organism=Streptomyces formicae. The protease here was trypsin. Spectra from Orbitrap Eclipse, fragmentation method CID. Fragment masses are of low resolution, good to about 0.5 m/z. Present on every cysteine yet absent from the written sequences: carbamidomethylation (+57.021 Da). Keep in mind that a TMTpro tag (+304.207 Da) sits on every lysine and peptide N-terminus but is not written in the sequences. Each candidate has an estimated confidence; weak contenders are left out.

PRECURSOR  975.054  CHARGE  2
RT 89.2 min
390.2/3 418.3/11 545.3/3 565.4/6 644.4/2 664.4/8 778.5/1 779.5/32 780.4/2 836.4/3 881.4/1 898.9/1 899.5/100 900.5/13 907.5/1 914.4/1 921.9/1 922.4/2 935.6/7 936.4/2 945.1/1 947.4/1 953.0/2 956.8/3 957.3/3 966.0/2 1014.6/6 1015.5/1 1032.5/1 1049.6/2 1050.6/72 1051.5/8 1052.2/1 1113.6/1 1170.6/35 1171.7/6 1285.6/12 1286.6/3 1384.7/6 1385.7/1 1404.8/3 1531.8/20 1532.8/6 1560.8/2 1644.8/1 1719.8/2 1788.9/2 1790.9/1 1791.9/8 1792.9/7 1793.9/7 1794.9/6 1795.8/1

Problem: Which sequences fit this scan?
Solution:
1. IFVDGVDPSAVGVITR [firm, 99%]

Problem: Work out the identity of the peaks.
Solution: a(1) 390.2; b(1) 418.3; y(5) 545.3; b(2) 565.4; y(6) 644.4; b(3) 664.4; b(4) 779.5; b(4) 13C 780.4; b(5) 836.4; y(9) 899.5; y(9) 13C 900.5; b(6) 935.6; b(6) 13C 936.4; y(10) 1014.6; y(10) 13C 1015.5; b(7)-H2O 1032.5; b(7) 1050.6; b(7) 13C 1051.5; y(12) 1170.6; y(12) 13C 1171.7; y(13) 1285.6; y(13) 13C 1286.6; y(14) 1384.7; y(14) 13C 1385.7; b(11) 1404.8; y(15) 1531.8; y(15) 13C 1532.8

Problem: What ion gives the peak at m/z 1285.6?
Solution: Ion: y(13). m/z: 1285.6. Corresponds to the last 13 residues (DGVDPSAVGVITR), charge 1+.

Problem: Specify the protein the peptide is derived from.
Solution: Orf21, putative lipoprotein (KY5_7654c, A0A291QM97), residues 163 to 178.